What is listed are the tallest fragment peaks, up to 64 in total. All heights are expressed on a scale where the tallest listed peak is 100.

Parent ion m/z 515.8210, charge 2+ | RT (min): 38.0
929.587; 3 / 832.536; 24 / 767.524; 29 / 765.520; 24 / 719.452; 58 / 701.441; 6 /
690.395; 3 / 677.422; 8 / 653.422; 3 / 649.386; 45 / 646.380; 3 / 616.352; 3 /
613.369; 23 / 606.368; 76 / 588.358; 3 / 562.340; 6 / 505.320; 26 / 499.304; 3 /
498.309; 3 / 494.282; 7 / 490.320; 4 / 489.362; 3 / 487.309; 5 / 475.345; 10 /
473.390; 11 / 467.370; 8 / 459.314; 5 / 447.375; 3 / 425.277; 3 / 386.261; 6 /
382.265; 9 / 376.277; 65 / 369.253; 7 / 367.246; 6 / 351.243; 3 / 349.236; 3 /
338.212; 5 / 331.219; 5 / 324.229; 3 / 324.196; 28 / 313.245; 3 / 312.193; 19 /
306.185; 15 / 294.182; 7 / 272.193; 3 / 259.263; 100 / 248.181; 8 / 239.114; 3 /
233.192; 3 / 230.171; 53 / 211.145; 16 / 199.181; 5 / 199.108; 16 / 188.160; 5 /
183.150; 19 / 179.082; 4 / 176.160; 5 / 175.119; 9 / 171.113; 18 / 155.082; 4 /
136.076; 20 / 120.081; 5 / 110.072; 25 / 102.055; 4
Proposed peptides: {"TPLLTEK(+229.16)": "very high, 99%"}
Modified residues: a TMT 6/10/11-plex tag on K7; Explained intensity: 43%; Backbone bonds with an ion: 6 of 6; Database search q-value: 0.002; Taxon: Bacillus subtilis; Observed mass: 1029.627 Da
Labelled peaks:
immonium E 102.06
a2 171.11
b2 199.11
tag ion 230.17
b3-H2O 294.18
b3 312.19
PLL internal 324.23
y1 376.28
b4 425.28
y2-H2O 487.31
y2 505.32
y3-H2O 588.36
y3 606.37
y4-H2O 701.44
y4 719.45
y5 832.54
y6 929.59

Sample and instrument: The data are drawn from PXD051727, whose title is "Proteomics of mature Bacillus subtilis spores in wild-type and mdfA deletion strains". Species sampled: Bacillus subtilis PY79. Sample details: strain: PY79; material: mature spores; extract: high pH reversed-phase peptide fraction; fraction: 2. Digested with trypsin. MS used: Orbitrap Fusion.